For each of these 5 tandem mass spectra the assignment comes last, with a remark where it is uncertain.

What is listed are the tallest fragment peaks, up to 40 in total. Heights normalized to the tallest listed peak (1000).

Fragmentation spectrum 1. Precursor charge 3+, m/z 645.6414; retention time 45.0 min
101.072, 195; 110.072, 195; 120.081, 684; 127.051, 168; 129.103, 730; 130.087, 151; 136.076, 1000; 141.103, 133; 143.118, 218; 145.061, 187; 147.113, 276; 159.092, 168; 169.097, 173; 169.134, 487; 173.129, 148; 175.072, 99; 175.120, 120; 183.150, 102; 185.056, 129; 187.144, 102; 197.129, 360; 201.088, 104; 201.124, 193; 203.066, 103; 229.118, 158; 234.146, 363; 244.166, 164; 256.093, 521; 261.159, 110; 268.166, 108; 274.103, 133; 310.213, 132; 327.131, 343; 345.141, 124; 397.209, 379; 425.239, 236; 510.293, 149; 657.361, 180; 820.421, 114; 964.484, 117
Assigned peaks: {"y1 +K": 147.113, "y2 +S": 234.146, "y3 +Y": 397.209, "y4 +I": 510.293, "y5 +F": 657.361, "y6 +Y": 820.421, "y8 +GS": 964.484, "b2 +[+57.0215]-DT": 274.103, "b3 +A": 345.141, "y1-H2O": 129.103, "y1-NH3": 130.087, "b2-H2O": 256.093, "b3-H2O": 327.131, "a1": 145.061, "internal AP-CO": 141.103, "internal AP": 169.097, "internal PV-CO": 169.134, "internal DS-CO": 175.072, "internal DS-H2O": 185.056, "internal PV": 197.129, "internal LD-CO": 201.124, "internal DS": 203.066, "internal LD": 229.118, "internal FI": 261.159, "internal APV": 268.166, "internal PVL": 310.213, "internal PVLD": 425.239, "imm. F": 120.081, "imm. Y": 136.076}
Rank 1: [+57.0215]-DTAPVLDSDGSYFIYSK (65%); or D[+57.0215]TAPVLDSDGSYFIYSK (5%)
Same sequence; the site is what is uncertain.

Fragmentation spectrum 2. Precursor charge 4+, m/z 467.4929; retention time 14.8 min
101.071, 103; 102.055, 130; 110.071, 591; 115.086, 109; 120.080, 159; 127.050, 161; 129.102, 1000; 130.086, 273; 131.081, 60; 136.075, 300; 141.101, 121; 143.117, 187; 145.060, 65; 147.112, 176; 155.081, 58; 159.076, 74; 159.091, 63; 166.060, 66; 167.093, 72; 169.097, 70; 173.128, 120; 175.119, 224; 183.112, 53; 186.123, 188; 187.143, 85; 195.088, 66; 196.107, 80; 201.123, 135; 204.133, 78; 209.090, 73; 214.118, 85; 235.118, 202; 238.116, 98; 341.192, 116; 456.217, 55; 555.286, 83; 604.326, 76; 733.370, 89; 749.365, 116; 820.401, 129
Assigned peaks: {"y1 +K": 147.112, "y2 +G": 204.133, "y3 +H": 341.192, "y4 +D": 456.217, "y5 +V": 555.286, "y7 +GH": 749.365, "y1-H2O": 129.102, "y1-NH3": 130.086, "y2-H2O": 186.123, "a1": 145.060, "imm. H": 110.071}
Rank 1: [+57.0215]-DKPHVNVGTIGHVDHGK (25%); or DKPH[+57.0215]VNVGTIGHVDHGK (5%)
Same sequence; the site is what is uncertain.

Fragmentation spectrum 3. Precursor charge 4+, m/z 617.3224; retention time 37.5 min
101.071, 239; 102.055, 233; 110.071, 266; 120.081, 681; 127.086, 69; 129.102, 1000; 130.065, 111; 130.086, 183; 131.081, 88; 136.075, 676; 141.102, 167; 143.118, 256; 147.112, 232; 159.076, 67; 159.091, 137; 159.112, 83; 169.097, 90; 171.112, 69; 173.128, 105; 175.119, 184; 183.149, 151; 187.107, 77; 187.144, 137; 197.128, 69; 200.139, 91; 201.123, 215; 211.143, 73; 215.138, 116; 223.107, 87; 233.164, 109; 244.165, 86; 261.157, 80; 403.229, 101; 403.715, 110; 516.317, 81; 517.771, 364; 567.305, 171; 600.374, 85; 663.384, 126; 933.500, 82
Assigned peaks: {"y1 +K": 147.112, "y4 +NAA": 403.229, "y5 +I": 516.317, "y6 +F": 663.384, "b7^2": 403.715, "b9^2 +ID": 517.771, "b10^2 +V": 567.305, "y1-H2O": 129.102, "y1-NH3": 130.086, "y2-H2O": 200.139, "y2-NH3": 201.123, "b2-NH3^2": 120.081, "imm. Q": 101.071, "imm. E": 102.055, "imm. H": 110.071}
Rank 1: VRLGEHNIDVLEGNEQFINAAK (90%)
PTMs: none | Elemental formula: C107H172N32O35 | Error: -2.3 ppm | From protein: Trypsin (P00761) | Cleavage: one end was not made by the enzyme

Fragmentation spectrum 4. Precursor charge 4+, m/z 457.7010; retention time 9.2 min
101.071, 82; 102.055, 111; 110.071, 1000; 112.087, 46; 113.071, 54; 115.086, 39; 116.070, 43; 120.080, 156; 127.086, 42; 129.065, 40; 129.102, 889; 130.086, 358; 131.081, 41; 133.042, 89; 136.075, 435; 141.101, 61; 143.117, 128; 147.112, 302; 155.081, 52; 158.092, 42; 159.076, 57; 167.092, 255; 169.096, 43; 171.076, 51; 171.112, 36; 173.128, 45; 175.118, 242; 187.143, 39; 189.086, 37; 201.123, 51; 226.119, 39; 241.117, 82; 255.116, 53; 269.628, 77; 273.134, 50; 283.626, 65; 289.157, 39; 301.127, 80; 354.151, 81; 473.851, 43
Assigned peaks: nothing assigned
Rank 1: no confident match

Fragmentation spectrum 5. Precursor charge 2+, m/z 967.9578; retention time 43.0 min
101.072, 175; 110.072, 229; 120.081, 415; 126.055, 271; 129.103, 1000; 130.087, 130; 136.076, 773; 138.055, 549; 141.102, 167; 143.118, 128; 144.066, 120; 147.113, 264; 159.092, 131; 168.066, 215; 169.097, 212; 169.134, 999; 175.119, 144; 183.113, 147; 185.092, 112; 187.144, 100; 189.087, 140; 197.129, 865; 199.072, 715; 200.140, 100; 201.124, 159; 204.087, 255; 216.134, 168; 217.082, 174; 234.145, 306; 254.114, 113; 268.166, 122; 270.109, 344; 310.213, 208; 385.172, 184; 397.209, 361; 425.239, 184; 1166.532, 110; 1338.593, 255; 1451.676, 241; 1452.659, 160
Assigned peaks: {"y1 +K": 147.113, "y2 +S": 234.145, "y3 +Y": 397.209, "y10": 1166.532, "y11 +D[+57.0215]": 1338.593, "y12 +L": 1451.676, "b2 +DT": 217.082, "b4 +AP": 385.172, "y1-H2O": 129.103, "y1-NH3": 130.087, "y2-H2O": 216.134, "b2-H2O": 199.072, "b3-H2O": 270.109, "a2": 189.087, "internal AP-CO": 141.102, "internal AP": 169.097, "internal PV-CO": 169.134, "internal PV": 197.129, "internal APV": 268.166, "internal PVL": 310.213, "imm. F": 120.081, "imm. Y": 136.076}
Rank 1: DTAPVLD[+57.0215]SDGSYFIYSK (70%)

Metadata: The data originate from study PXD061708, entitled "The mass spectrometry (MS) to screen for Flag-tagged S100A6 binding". Sample origin: Homo sapiens. The peptides come from proteins digested with trypsin. Spectra were acquired by HCD fragmentation; the instrument was Q Exactive.